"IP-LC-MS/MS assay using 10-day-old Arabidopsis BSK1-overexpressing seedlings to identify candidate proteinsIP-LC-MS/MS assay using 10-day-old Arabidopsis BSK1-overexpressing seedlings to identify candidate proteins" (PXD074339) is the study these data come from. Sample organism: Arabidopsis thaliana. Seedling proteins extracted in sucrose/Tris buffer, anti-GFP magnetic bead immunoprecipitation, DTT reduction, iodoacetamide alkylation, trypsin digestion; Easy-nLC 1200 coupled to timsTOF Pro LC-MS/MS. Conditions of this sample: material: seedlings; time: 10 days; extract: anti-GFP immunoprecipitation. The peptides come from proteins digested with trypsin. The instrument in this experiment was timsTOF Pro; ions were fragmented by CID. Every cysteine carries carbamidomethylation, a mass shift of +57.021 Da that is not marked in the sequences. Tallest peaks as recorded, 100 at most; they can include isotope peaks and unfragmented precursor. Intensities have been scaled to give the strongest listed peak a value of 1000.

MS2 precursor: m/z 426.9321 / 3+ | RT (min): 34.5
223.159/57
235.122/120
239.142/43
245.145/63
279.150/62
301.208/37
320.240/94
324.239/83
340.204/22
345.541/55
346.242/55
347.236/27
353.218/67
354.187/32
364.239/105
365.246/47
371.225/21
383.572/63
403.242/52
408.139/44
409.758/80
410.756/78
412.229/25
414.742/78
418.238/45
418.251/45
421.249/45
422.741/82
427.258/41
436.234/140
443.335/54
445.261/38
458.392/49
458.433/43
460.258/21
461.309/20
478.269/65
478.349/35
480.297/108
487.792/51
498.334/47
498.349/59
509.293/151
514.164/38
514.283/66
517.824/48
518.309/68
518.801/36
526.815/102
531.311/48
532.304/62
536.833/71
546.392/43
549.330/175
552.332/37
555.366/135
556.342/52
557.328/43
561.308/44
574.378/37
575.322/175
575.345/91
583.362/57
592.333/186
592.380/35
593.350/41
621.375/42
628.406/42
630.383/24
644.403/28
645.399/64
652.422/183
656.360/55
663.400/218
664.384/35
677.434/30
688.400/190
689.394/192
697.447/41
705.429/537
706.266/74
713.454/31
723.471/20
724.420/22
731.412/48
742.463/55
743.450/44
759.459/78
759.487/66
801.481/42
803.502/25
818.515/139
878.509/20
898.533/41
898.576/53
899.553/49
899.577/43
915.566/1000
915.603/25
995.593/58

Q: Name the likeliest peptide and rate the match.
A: LLHPILFGGRR
Est. probability: 0.99

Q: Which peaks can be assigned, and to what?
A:
y4	445.261
y5	592.333
y6	705.429
y6++	353.218
y7	818.515
y7++	409.758
y8	915.566
y9++	526.815
y10++	583.362
b3	364.239
b5	574.378
y3-NH3	371.225
y4-H2O	427.258
y5-NH3	575.322
y6-NH3	688.400
y7-NH3	801.481
y8-NH3	898.533
y9-NH3++	518.309
precursor-NH3+++	421.249
b3 13C	365.246